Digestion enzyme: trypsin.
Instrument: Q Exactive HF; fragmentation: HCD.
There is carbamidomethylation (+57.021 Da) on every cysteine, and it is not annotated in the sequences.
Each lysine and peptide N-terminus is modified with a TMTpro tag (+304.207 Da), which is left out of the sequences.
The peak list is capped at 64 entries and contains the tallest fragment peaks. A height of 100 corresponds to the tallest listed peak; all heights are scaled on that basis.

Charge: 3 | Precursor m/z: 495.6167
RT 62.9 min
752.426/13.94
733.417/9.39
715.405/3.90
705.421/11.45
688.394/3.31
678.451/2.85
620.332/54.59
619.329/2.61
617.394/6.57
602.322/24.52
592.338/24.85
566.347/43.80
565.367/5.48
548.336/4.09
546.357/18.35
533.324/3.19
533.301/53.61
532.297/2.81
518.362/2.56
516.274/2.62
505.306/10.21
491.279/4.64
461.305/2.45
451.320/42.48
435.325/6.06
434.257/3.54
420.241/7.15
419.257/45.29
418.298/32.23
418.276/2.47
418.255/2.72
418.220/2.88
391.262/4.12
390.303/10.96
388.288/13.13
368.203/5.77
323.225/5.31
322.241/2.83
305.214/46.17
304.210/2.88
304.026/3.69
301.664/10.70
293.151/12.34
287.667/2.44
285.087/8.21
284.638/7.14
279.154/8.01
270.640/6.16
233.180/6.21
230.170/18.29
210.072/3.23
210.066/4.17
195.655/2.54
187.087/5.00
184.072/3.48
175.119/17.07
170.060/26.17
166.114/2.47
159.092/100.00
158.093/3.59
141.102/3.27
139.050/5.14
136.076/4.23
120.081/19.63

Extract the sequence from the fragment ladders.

Taking the precursor at m/z 495.6167 with its charge of 3+, we get a neutral mass of 1483.828 Da.

The y ions, taken from the C-terminus, build up from water plus a proton (19.018):
y1 451.320: +432.302 = K(+304.21)
y2 566.347: +115.027 = D
y3 752.426: +186.079 = W
Going from the last y ion to the whole peptide (MH+): 732.41 = an unassigned stretch

b ions in order from the N-terminus, measured from a proton (1.007):
b1 419.257: +418.250 = N with the terminal +304.21
b2 533.301: +114.044 = N
b3 620.332: +87.031 = S
b4 733.417: +113.085 = L/I
Subtracting water and the last b ion from MH+: 733.41 = an unassigned stretch

Calculated mass 1483.828 Da; matched peptide NNSLWDK. The mass differences alone cannot distinguish L from I.

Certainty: 0.99
Explained peaks:
159.092 → Imm-W
620.332 → b_3
533.301 → b_2
305.214 → whole tag
419.257 → b_1
566.347 → y_2
451.320 → y_1
592.338 → a_3
602.322 → b_3-H2O
752.426 → y_3
705.421 → a_4
505.306 → a_2
733.417 → b_4
368.203 → y_3-NH3(2+)
391.262 → a_1
548.336 → y_2-H2O
715.405 → b_4-H2O
516.274 → b_2-NH3